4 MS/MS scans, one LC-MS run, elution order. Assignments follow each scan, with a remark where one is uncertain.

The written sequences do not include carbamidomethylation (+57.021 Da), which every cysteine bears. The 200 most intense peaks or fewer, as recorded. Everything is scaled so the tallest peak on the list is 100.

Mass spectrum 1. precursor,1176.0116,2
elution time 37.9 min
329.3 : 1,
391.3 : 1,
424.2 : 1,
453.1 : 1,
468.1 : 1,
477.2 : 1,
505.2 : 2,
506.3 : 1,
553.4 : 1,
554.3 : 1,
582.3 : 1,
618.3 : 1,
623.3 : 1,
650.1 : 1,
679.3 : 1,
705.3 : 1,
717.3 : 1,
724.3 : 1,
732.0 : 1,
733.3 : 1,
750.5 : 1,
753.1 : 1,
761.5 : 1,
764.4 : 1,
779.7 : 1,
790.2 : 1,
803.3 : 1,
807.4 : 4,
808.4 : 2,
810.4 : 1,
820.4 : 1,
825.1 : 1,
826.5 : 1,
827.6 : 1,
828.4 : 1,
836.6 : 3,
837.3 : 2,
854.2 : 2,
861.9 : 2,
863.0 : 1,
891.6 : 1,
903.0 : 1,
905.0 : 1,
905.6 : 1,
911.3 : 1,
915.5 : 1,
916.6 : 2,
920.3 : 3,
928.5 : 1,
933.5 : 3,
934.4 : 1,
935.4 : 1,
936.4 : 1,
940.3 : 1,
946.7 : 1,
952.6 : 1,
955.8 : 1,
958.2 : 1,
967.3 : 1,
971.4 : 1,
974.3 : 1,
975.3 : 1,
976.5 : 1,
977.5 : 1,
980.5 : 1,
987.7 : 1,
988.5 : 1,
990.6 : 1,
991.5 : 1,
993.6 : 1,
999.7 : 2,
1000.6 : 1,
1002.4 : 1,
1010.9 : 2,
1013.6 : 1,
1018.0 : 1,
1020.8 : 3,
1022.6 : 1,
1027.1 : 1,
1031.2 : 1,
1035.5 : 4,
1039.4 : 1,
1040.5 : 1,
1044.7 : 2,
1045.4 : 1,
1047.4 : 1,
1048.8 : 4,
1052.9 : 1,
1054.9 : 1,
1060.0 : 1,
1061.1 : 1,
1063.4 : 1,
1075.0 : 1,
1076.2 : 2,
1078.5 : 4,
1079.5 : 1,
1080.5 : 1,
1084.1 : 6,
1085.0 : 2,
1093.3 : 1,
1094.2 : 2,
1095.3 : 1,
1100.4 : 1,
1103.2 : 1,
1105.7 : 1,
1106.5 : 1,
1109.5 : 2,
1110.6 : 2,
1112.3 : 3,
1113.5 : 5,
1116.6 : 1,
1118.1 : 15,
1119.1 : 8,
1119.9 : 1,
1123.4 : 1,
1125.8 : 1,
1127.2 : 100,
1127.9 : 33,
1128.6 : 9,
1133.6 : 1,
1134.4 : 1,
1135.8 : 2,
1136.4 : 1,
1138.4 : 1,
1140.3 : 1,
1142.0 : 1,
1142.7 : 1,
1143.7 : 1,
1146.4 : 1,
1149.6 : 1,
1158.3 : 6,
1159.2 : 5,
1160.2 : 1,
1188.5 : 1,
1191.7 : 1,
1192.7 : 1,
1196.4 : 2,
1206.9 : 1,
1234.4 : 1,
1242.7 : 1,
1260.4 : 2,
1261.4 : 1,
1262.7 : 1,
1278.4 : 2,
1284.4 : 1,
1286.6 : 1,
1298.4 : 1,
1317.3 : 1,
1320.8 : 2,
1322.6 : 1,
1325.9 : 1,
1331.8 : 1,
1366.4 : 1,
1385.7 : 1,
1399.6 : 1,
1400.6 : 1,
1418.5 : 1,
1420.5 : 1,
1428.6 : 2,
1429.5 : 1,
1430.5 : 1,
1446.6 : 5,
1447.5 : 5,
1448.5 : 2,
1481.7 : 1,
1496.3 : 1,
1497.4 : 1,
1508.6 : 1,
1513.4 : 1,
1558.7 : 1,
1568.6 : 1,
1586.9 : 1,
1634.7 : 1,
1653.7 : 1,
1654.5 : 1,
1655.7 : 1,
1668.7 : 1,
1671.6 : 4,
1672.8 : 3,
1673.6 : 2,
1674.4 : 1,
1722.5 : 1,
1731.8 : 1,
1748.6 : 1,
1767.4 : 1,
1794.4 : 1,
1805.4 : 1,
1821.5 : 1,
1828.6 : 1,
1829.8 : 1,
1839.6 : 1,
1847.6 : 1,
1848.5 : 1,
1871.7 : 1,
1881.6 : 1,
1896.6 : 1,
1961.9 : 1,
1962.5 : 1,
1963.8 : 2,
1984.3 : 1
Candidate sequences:
1. LAAGAES[+79.9663]PQPASGNSPSEDDRSK (confidence 45%)
2. LAAGAESPQPASGNS[+79.9663]PSEDDRSK (confidence 35%)
3. LAAGAESPQPAS[+79.9663]GNSPSEDDRSK (confidence 15%)
Positional isomers that this scan does not fully resolve.
What each peak is (best match): {"807.4": "b9-H3PO4", "808.4": "b9-H3PO4 M+1", "920.3": "y17^2", "933.5": "y8", "934.4": "y8 M+1", "1048.8": "y20^2", "1084.1": "y21^2", "1127.2": "prec-H3PO4^2", "1260.4": "y12-H2O", "1261.4": "y12-H2O M+1", "1320.8": "b15-H3PO4", "1428.6": "y14-H2O", "1429.5": "y14-H2O M+1", "1446.6": "y14"}

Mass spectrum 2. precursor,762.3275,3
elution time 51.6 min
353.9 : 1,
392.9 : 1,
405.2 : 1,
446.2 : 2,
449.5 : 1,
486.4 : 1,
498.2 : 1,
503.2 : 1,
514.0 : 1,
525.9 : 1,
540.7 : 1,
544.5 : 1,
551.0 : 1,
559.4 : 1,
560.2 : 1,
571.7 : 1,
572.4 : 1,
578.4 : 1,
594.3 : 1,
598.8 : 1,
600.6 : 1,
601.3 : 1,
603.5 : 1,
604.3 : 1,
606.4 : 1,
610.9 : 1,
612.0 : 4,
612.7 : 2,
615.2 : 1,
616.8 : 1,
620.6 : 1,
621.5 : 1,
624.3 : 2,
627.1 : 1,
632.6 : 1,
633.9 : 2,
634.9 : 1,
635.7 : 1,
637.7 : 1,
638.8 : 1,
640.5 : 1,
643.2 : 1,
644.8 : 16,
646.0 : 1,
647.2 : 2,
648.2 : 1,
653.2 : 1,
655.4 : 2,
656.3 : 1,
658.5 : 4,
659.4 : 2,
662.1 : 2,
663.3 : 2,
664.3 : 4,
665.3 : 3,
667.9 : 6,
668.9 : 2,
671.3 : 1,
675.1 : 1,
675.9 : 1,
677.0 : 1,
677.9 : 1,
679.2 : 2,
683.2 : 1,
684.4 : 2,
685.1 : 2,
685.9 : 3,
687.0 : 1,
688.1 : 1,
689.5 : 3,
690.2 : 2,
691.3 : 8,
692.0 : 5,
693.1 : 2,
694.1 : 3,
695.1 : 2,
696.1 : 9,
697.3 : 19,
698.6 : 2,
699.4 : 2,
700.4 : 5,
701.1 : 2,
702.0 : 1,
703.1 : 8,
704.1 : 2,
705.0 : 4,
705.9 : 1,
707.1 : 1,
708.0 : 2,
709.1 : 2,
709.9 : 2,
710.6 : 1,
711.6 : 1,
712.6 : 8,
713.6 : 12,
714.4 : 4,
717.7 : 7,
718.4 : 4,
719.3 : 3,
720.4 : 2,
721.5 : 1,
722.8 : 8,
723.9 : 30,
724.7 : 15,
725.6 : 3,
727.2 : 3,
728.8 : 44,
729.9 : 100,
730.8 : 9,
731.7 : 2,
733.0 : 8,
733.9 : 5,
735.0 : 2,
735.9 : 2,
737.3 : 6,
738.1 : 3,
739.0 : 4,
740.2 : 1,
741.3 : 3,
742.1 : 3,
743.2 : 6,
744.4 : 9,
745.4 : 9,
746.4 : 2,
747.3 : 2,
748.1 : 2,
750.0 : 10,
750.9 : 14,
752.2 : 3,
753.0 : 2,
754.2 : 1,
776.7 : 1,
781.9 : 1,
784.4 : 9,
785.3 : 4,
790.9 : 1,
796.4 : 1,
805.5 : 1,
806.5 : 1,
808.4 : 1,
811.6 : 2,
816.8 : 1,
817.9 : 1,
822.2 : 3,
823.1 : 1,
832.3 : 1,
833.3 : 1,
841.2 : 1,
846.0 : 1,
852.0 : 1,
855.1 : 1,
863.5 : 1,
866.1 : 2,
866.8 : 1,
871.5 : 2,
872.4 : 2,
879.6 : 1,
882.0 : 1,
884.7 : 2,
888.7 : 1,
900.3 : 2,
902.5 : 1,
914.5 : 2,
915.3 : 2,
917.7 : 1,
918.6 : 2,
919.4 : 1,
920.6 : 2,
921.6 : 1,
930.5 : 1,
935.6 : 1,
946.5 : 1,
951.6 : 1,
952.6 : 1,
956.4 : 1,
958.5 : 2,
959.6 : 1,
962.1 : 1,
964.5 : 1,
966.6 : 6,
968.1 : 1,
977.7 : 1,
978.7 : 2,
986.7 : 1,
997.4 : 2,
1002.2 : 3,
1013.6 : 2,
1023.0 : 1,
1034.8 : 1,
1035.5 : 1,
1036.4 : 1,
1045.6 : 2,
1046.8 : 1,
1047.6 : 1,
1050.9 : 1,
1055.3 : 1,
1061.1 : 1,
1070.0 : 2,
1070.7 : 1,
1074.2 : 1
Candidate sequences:
1. DAS[+79.9663]PGRGSHSQSSS[+79.9663]PGALTLGR (confidence 35%)
2. DAS[+79.9663]PGRGSHS[+79.9663]QSSSPGALTLGR (confidence 20%)
3. DAS[+79.9663]PGRGS[+79.9663]HSQSSSPGALTLGR (confidence 20%)
4. DAS[+79.9663]PGRGSHSQS[+79.9663]SSPGALTLGR (confidence 10%)
5. something unlisted (confidence 15%)
Positional isomers that this scan does not fully resolve.
What each peak is (best match): {"644.8": "y19^3", "664.3": "b6", "723.9": "y21^3", "729.9": "prec-H3PO4^3", "750.9": "b15-H3PO4^2", "784.4": "y8", "785.3": "y8 M+1", "871.5": "b18-H3PO4^2"}

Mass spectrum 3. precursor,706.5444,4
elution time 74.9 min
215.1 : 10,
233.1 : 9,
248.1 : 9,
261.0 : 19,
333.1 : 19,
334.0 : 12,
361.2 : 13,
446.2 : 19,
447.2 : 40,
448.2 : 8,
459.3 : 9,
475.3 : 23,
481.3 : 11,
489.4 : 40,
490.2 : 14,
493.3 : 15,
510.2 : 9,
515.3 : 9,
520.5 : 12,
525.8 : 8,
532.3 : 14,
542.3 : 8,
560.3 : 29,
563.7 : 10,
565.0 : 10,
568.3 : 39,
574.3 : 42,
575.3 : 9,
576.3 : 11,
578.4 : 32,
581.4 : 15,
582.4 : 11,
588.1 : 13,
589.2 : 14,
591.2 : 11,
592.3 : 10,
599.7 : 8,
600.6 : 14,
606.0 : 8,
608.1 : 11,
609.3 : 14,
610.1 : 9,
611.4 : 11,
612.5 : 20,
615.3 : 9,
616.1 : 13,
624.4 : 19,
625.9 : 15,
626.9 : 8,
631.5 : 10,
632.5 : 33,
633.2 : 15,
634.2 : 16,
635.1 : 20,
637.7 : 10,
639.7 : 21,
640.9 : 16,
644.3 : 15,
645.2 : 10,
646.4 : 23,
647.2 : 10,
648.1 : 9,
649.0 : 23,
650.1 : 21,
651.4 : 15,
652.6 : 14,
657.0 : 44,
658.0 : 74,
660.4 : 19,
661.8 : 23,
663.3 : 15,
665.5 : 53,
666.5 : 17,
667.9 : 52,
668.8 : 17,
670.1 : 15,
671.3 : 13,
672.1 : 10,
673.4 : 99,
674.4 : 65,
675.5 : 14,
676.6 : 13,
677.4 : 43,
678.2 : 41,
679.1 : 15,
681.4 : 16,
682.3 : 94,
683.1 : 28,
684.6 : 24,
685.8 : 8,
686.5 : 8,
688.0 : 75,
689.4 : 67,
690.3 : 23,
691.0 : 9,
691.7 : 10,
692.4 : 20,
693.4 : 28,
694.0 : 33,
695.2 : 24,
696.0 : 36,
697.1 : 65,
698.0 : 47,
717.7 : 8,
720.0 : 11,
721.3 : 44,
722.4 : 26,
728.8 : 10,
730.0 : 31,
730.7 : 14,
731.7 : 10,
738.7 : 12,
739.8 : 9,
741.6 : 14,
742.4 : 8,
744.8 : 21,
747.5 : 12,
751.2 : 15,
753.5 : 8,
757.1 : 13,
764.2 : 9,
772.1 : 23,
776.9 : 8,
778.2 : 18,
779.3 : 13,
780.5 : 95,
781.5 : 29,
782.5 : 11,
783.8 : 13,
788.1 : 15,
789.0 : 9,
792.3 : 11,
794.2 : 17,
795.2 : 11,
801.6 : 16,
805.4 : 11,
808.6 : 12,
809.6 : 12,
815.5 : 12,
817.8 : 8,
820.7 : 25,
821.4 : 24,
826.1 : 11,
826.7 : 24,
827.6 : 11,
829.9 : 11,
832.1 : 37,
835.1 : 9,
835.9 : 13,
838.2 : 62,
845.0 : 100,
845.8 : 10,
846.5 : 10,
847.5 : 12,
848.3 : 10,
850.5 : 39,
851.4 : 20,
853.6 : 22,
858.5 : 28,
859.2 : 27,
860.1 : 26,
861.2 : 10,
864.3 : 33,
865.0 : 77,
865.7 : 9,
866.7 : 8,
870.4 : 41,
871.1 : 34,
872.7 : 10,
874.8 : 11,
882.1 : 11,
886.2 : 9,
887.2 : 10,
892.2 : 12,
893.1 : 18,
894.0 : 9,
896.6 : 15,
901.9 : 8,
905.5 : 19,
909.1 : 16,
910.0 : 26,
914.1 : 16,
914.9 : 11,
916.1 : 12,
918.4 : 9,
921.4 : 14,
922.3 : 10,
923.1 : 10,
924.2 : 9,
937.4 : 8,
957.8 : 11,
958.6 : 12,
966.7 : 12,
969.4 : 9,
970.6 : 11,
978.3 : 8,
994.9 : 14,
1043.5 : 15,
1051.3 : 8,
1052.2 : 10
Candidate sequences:
1. DVMSDETNNEETES[+79.9663]PSQEFVNITK (confidence 90%)
2. DVMSDETNNEETESPS[+79.9663]QEFVNITK (confidence 10%)
Positional isomers that this scan does not fully resolve.
Calculated monoisotopic mass: 2822.1477 Da
Precursor mass error: +0.3 ppm
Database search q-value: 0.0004
What each peak is (best match): {"215.1": "b2", "248.1": "y2", "361.2": "y3", "475.3": "y4", "574.3": "y5", "575.3": "y5 M+1", "665.5": "y11^2", "677.4": "b6", "682.3": "prec-H3PO4^4", "721.3": "y6", "722.4": "y6 M+1", "730.0": "y12^2", "778.2": "b7", "780.5": "y13^2", "845.0": "y14^2", "850.5": "y7", "851.4": "y7 M+1"}

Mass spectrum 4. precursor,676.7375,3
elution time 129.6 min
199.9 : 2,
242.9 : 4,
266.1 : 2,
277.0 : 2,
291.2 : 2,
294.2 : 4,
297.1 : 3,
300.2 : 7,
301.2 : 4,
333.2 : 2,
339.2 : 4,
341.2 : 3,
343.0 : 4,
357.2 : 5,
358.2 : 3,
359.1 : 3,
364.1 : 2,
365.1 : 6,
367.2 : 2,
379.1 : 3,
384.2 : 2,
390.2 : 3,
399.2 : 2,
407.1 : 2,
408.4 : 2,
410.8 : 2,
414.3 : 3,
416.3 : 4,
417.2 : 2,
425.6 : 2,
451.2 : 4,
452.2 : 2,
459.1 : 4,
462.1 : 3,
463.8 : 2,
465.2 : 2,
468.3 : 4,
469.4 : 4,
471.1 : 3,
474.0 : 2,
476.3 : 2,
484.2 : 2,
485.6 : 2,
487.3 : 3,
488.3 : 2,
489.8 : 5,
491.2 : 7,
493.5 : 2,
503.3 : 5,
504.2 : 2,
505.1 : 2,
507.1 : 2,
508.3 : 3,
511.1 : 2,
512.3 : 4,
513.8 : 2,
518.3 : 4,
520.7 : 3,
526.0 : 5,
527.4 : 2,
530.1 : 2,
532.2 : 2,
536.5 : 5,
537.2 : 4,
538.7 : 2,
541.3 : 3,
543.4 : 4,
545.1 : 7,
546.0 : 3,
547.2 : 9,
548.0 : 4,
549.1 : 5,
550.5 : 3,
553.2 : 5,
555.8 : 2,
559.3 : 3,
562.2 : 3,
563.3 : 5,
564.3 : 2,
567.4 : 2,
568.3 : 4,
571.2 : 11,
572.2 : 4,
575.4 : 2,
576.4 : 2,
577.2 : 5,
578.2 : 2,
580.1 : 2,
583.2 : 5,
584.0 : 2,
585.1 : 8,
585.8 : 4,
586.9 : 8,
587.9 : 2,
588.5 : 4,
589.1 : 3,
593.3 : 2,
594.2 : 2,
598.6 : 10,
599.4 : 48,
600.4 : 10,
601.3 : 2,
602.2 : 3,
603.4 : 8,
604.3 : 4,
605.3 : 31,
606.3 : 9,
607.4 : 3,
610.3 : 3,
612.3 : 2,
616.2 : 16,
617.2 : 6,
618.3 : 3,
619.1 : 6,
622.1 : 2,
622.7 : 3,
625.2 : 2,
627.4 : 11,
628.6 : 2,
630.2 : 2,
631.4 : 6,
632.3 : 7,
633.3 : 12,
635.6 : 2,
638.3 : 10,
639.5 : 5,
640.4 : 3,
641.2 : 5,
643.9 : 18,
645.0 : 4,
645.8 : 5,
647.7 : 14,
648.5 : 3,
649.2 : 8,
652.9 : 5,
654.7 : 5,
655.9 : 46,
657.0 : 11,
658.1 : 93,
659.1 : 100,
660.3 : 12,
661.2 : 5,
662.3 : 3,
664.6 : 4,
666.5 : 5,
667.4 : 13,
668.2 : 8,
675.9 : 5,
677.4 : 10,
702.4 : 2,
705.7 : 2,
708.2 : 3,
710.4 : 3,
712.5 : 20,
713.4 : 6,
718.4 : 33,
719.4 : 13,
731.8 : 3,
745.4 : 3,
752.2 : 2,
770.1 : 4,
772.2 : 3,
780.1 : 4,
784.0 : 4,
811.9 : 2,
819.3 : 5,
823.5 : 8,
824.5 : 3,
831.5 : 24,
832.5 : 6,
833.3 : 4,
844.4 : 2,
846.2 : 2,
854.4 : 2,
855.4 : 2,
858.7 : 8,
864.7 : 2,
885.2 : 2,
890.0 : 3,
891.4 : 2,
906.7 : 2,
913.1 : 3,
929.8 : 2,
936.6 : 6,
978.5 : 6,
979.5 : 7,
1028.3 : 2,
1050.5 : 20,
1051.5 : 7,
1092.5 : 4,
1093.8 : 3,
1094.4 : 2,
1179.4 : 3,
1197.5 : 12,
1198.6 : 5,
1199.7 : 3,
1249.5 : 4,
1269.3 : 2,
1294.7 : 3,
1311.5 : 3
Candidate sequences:
1. LPELWALLNFLLPTIFK (confidence 99%)
Calculated monoisotopic mass: 2027.1860 Da
Precursor mass error: +2.3 ppm
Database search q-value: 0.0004
What each peak is: {"508.3": "y4", "547.2": "y9^2", "599.4": "b10^2", "605.3": "y5", "606.3": "y5 M+1", "655.9": "b11^2", "710.4": "b6", "712.5": "b12^2", "718.4": "y6", "719.4": "y6 M+1", "823.5": "b7", "824.5": "b7 M+1", "831.5": "y7", "832.5": "y7 M+1", "936.6": "b8", "978.5": "y8", "1050.5": "b9", "1051.5": "b9 M+1", "1197.5": "b10", "1198.6": "b10 M+1"}

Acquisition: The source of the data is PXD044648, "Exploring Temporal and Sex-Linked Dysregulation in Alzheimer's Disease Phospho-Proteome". Sample: Mus musculus. Sample details: material: hippocampus; time: 9 months of age; extract: TiO2-enriched phosphopeptides. The digestion used trypsin. Spectra were recorded on LTQ Orbitrap Elite using CID fragmentation. Fragment m/z values are accurate only to about 0.5.